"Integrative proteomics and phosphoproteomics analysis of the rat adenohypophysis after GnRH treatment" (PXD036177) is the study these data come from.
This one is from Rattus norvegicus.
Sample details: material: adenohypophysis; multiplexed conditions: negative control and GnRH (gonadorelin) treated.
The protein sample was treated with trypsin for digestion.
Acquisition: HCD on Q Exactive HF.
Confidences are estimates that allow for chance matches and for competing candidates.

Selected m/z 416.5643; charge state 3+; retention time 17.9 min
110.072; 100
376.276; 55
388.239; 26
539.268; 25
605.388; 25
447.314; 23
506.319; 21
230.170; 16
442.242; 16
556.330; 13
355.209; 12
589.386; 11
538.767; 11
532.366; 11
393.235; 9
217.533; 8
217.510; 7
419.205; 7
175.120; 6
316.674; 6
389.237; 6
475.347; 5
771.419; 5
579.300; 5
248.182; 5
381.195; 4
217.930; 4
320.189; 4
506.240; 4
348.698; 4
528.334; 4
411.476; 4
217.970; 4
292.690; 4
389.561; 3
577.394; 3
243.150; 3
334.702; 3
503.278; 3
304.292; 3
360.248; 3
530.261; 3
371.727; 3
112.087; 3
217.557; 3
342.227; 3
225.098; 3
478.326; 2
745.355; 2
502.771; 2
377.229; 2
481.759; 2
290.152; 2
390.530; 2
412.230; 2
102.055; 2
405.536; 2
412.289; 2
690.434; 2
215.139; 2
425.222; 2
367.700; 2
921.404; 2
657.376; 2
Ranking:
* (+229.16)-YLVHSPM(+15.99)R, probability 0.98
Formula: C53[13C]4H91N14[15N]O14S; Monoisotopic mass: 1246.6695 Da; Mass error: +1.2 ppm; Backbone bonds with an ion: 6 of 7; Protein: Receptor-type tyrosine-protein phosphatase N2 (Ptprn2, Q63475); Protein's organism: Rattus norvegicus; Neutral mass: 1246.671 Da; Residues the ladder does not order: P6-M7
Identified fragments: immonium H at 110.072; immonium R-NH3 at 112.087; y1 at 175.120; intact tag at 230.170; y3-CH4SO at 355.209; b4²⁺ at 371.727; b1 at 393.235; y3 at 419.205; y4-CH4SO at 442.242; a2 at 478.326; y4 at 506.240; b2 at 506.319; a3 at 577.394; y5-CH4SO at 579.300; b3 at 605.388
Likely interfering peptide: (+229.16)-SAPATGGVK(+229.16) (3+), giving y1 at 376.276; b2 at 388.239; y2 at 475.347; y3 at 532.366; b4 at 556.330; y4 at 589.386; b5 at 657.376; y5 at 690.434; b7 at 771.419